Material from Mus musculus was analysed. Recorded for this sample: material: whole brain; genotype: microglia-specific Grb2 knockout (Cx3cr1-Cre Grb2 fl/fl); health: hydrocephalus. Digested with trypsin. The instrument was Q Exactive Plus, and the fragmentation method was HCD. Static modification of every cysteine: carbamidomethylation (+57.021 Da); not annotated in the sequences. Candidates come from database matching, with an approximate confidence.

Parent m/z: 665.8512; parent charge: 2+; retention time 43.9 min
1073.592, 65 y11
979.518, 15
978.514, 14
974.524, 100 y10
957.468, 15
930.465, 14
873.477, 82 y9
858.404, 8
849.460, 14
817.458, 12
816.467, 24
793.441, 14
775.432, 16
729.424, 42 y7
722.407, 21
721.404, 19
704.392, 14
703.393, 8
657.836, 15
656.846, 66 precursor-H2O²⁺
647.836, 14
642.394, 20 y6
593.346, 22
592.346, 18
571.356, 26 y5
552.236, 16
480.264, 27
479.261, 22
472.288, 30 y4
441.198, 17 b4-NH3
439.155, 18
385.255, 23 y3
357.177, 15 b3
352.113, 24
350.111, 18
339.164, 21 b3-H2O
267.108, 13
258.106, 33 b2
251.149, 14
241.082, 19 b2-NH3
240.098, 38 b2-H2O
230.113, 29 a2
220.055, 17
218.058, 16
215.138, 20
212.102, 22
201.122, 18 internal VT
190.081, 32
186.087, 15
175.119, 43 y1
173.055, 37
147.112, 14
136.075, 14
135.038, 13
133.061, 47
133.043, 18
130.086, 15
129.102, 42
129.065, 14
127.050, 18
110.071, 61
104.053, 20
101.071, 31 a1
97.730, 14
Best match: QEVTGSSAVSPIR
Posterior probability: 99%
Modifications: none; Calculated monoisotopic mass: 1329.6888 Da; Bonds covered: 9 of 12; Protein: Connector enhancer of kinase suppressor of ras 2 (Cnksr2, Q80YA9); Taxon: Mus musculus